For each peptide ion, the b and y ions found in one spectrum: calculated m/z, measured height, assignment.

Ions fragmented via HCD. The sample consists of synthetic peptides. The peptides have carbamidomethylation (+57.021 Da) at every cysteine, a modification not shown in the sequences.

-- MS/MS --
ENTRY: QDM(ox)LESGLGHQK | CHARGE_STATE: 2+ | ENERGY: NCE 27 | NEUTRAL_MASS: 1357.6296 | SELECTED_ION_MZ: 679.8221
m/z	RelativeIntensity	annotation
147.1128	111	y(1)
244.0928	181	b(2)
275.1714	244	y(2)
391.1282	201	b(3)
412.2303	159	y(3)
469.2518	389	y(4)
484.7616	38	y(9)++
504.2122	101	b(4)
558.2793	353	y(10)++
582.3358	109	y(5)
606.7693	119	b(11)++
615.7928	181	y(11)++
633.2549	85	b(5)
726.3893	999	y(7)
855.4319	734	y(8)
968.5160	460	y(9)
1084.4728	88	b(10)
1115.5514	183	y(10)
1230.5784	82	y(11)

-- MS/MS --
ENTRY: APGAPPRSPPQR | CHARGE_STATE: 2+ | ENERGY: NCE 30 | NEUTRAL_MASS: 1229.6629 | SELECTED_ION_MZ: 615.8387
m/z	RelativeIntensity	annotation
169.0972	87	b(2)
175.1190	999	y(1)
226.1186	501	b(3)
297.1557	847	b(4)
467.7645	583	y(8)++
497.2831	378	y(4)
503.2831	124	y(9)++
531.7938	404	y(10)++
580.3202	228	y(11)++
584.3151	226	y(5)
647.3624	106	b(7)
734.3944	223	b(8)
934.5217	120	y(8)
1056.5585	928	b(11)

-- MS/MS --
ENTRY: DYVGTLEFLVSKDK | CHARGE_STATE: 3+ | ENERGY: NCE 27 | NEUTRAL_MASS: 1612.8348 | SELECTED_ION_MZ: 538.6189
m/z	RelativeIntensity	annotation
147.1128	36	y(1)
262.1397	25	y(2)
279.0975	365	b(2)
378.1660	50	b(3)
390.2347	6	y(3)
418.7475	16	y(7)++
477.2667	97	y(4)
483.2687	24	y(8)++
539.8108	66	y(9)++
576.3351	100	y(5)
590.3346	83	y(10)++
618.8453	900	y(11)++
668.3796	999	y(12)++
689.4192	67	y(6)
749.9112	7	y(13)++
836.4876	110	y(7)
965.5302	77	y(8)
1078.6143	21	y(9)

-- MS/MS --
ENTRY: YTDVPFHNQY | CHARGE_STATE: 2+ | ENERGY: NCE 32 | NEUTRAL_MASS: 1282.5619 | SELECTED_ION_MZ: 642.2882
m/z	RelativeIntensity	annotation
182.0812	59	y(1)
265.1183	335	b(2)
310.1397	16	y(2)
380.1452	813	b(3)
403.1850	54	y(6)++
424.1827	56	y(3)
452.7192	6	y(7)++
479.2137	62	b(4)
561.2416	426	y(4)
708.3100	76	y(5)
805.3628	999	y(6)
860.3937	9	b(7)
904.4312	149	y(7)
974.4366	24	b(8)
1019.4581	159	y(8)
1102.4952	19	b(9)
1120.5059	84	y(9)

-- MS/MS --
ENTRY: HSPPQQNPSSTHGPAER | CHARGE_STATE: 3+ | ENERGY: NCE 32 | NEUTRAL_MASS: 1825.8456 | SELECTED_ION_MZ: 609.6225
m/z	RelativeIntensity	annotation
175.1190	59	y(1)
210.1055	7	b(4)++
225.0982	613	b(2)
236.6293	2	y(4)++
274.1348	40	b(5)++
304.1616	5	y(2)
322.1510	7	b(3)
333.6695	92	y(6)++
338.1641	20	b(6)++
384.1934	25	y(7)++
395.1855	31	b(7)++
419.2037	10	b(4)
427.7094	22	y(8)++
443.7119	3	b(8)++
471.2254	10	y(9)++
472.2514	83	y(4)
487.2279	5	b(9)++
519.7518	156	y(10)++
529.2729	311	y(5)
547.2623	61	b(5)
576.7733	30	y(11)++
640.8026	30	y(12)++
649.7972	3	b(12)++
666.3318	112	y(6)
675.3209	37	b(6)
678.3080	8	b(13)++
704.8318	20	y(13)++
753.3582	186	y(14)++
762.3529	4	b(15)++
767.3795	55	y(7)
789.3638	68	b(7)
801.8846	999	y(15)++
826.8742	7	b(16)++
845.4006	51	y(16)++
854.4115	85	y(8)
941.4435	47	y(9)
973.4486	4	b(9)
1038.4963	174	y(10)
1060.4806	5	b(10)
1152.5392	43	y(11)
1161.5283	12	b(11)
1280.5978	19	y(12)
1408.6564	8	y(13)
1505.7091	16	y(14)

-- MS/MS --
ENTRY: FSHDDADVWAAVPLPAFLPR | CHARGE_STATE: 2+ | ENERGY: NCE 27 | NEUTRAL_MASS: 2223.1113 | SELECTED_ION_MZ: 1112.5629
m/z	RelativeIntensity	annotation
175.1190	12	y(1)
272.1717	62	y(2)
372.1666	51	b(3)
385.2558	20	y(3)
487.1936	43	b(4)
532.3242	20	y(4)
602.2205	54	b(5)
673.2576	101	b(6)
700.4141	184	y(6)
788.2845	211	b(7)
813.4981	19	y(7)
887.3530	402	b(8)
910.5509	999	y(8)
995.5127	189	y(18)++
1009.6193	254	y(9)
1073.4323	220	b(9)
1080.6564	267	y(10)
1144.4694	198	b(10)
1151.6935	383	y(11)
1215.5065	284	b(11)
1314.5750	511	b(12)
1337.7728	483	y(12)
1436.8413	124	y(13)
1524.7118	62	b(14)
1551.8682	86	y(14)
1622.9053	21	y(15)
1737.9323	44	y(16)
1852.9592	50	y(17)

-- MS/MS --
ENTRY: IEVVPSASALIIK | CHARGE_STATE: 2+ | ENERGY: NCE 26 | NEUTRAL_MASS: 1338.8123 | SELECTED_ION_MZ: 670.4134
m/z	RelativeIntensity	annotation
147.1128	9	y(1)
243.1339	616	b(2)
260.1969	14	y(2)
342.2024	999	b(3)
373.2809	11	y(3)
401.7553	1	y(8)++
441.2708	254	b(4)
450.2816	230	y(9)++
486.3650	5	y(4)
499.8159	50	y(10)++
538.3235	5	b(5)
549.3501	1	y(11)++
557.4021	3	y(5)
613.8714	3	y(12)++
625.3555	1	b(6)
644.4341	9	y(6)
696.3926	2	b(7)
715.4713	7	y(7)
783.4247	1	b(8)
802.5033	17	y(8)
854.4618	1	b(9)
899.5560	682	y(9)
967.5459	1	b(10)
998.6245	74	y(10)
1080.6299	1	b(11)
1097.6929	86	y(11)
1193.7140	1	b(12)
1226.7355	7	y(12)

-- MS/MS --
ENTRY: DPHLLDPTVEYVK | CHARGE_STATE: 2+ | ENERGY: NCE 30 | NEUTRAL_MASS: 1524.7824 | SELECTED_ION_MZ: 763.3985
m/z	RelativeIntensity	annotation
147.1128	161	y(1)
213.0870	14	b(2)
246.1812	99	y(2)
346.1741	49	b(6)++
350.1459	283	b(3)
409.2445	133	y(3)
445.2243	13	b(8)++
463.2299	163	b(4)
538.2871	99	y(4)
559.2798	16	b(10)++
576.3140	267	b(5)
637.3555	18	y(5)
657.3586	999	y(11)++
691.3409	69	b(6)
705.8850	821	y(12)++
738.4033	13	y(6)
835.4560	672	y(7)
889.4414	14	b(8)
950.4829	299	y(8)
988.5098	19	b(9)
1063.5670	655	y(9)
1117.5524	75	b(10)
1176.6511	420	y(10)
1280.6157	34	b(11)
1313.7100	40	y(11)

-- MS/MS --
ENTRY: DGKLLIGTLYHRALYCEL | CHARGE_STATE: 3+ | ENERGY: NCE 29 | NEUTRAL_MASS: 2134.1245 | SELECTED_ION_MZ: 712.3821
m/z	RelativeIntensity	annotation
132.1019	502	y(1)
173.0557	88	b(2)
261.1445	92	y(2)
301.1506	318	b(3)
414.2347	999	b(4)
421.1751	420	y(3)
527.3188	497	b(5)
531.2635	120	y(8)++
584.2385	141	y(4)
606.3428	74	b(11)++
612.7952	87	y(9)++
640.4028	308	b(6)
669.3372	300	y(10)++
684.3933	223	b(12)++
697.4243	132	b(7)
719.9119	189	b(13)++
748.3718	299	y(12)++
776.4539	654	b(14)++
798.4720	177	b(8)
804.9138	615	y(13)++
857.9856	422	b(15)++
861.4558	919	y(14)++
911.5560	160	b(9)
917.9979	733	y(15)++
924.4608	324	y(7)
938.0009	281	b(16)++
1002.5222	287	b(17)++
1061.5197	308	y(8)
1074.6194	75	b(10)
1224.5830	270	y(9)